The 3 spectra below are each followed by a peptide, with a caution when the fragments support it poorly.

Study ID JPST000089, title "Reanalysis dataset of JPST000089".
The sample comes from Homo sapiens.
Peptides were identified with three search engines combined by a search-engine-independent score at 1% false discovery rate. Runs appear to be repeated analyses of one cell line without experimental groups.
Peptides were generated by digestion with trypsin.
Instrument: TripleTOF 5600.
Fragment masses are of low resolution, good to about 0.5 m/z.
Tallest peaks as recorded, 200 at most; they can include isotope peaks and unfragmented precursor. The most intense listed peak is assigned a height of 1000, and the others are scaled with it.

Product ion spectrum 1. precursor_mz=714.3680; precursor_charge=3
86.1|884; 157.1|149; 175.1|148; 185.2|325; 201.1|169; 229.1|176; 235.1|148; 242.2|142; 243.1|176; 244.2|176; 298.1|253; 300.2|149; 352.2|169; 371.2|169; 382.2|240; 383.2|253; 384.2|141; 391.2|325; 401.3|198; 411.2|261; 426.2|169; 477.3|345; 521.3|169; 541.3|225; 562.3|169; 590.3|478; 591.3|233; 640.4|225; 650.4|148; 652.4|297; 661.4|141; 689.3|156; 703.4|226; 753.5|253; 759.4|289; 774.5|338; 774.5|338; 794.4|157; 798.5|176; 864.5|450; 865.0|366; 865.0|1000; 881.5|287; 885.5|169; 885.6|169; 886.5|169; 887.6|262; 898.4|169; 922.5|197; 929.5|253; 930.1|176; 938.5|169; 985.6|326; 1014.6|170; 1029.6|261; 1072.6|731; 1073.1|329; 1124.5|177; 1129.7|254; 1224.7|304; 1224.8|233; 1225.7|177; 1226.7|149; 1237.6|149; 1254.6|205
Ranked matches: unassigned

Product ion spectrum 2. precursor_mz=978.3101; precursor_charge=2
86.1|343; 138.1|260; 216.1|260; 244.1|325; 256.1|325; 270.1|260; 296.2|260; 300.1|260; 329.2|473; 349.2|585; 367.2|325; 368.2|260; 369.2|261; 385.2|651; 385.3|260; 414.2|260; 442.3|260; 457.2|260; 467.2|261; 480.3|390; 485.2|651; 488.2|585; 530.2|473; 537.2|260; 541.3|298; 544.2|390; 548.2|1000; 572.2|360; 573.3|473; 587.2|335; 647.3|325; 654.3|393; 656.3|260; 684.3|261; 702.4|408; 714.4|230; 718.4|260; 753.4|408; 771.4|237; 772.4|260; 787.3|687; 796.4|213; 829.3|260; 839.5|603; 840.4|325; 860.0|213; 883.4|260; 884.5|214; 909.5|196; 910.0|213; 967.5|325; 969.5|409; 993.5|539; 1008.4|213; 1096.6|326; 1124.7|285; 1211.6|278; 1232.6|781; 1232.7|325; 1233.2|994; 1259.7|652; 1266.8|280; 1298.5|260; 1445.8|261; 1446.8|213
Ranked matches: unknown

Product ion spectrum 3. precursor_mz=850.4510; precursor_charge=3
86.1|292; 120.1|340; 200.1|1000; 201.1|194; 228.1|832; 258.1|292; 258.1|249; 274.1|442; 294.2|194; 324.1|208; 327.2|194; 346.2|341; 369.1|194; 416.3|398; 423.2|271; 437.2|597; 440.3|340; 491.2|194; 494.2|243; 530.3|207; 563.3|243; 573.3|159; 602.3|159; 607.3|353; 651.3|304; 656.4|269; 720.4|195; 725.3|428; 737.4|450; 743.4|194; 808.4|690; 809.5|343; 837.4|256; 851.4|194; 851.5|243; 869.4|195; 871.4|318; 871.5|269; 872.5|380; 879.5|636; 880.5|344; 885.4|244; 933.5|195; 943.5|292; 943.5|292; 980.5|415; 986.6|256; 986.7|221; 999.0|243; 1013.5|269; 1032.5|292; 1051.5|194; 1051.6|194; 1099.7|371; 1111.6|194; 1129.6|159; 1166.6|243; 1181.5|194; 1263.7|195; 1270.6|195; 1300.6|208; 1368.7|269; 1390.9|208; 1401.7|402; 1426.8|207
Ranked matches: unidentified